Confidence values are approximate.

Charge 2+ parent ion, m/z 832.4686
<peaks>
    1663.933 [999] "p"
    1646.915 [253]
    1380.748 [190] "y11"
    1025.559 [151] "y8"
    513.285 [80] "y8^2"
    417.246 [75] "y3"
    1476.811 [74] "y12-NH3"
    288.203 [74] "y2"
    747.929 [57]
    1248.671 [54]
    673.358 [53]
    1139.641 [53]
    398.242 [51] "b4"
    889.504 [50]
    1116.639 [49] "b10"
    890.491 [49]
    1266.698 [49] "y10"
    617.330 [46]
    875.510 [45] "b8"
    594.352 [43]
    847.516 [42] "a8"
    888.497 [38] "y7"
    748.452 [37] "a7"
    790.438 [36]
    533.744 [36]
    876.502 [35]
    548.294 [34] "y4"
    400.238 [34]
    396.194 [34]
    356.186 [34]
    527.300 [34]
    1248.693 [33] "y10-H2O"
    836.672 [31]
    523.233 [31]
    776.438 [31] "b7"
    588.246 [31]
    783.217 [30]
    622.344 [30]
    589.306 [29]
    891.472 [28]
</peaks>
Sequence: GILNQLHVQLMELR (high)
Modified residues: none
Calculated monoisotopic mass: 1662.9239 Da
Precursor mass error: -0.8 ppm
Backbone bonds with an ion: 8 of 13
Source protein: Extracellular sulfatase Sulf-1 (SULF1, Q8IWU6)
Position in protein: 820-833

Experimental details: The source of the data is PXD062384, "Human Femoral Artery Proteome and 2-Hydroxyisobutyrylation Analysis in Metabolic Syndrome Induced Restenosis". The sample analysed here came from Homo sapiens. The peptides come from proteins digested with trypsin. Spectrometer: timsTOF Pro. The software merged each recognised isotope cluster into one peak at charge 1.